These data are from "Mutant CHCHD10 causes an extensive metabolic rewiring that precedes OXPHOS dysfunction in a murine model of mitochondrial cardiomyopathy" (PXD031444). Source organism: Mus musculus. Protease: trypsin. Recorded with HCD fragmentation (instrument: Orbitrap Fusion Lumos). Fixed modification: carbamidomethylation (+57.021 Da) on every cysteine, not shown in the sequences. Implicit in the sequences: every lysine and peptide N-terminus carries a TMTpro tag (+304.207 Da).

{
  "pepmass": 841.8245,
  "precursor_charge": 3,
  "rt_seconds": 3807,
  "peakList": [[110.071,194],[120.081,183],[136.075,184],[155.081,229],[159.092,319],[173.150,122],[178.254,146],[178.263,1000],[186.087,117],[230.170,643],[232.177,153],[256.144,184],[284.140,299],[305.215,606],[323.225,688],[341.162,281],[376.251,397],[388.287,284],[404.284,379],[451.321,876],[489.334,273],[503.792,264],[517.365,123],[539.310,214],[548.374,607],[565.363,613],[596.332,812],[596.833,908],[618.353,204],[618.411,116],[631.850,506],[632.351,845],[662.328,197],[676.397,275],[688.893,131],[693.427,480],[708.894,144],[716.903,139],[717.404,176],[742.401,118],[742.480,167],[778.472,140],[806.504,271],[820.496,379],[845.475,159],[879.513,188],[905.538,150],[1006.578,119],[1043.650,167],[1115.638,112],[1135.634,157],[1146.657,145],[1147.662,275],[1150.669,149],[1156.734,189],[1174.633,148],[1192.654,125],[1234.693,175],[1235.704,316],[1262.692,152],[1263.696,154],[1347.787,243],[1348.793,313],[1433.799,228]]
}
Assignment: ALM[Oxidation]GLYNGQVLCKK - strong, 90%
Modified residues: oxidation on M3
Calculated mass: 2522.4535 Da
Precursor mass error: -0.7 ppm
Matched intensity: 19%
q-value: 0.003
Organism: Mus musculus
Observed mass: 2522.452 Da
Order not fixed by the main ion series: M3-V10, C12-K13
Assignments: imm Y (136.08), intact tag (305.22), b1 (376.25), y1 (451.32), b2 (489.33), b3-H2O (618.35), b5-CH4SO (742.48), precursor-CH4SO³⁺ (820.50), b6-CH4SO (905.54), y3 (1043.65), y4 (1156.73)
Likely co-fragmented peptide: RQFAAQANAIGPWIQNK/3 at m/z 841.15, with y2 (565.36), y4 (806.50), b6 (1006.58), y7 (1146.66), b9 (1262.69)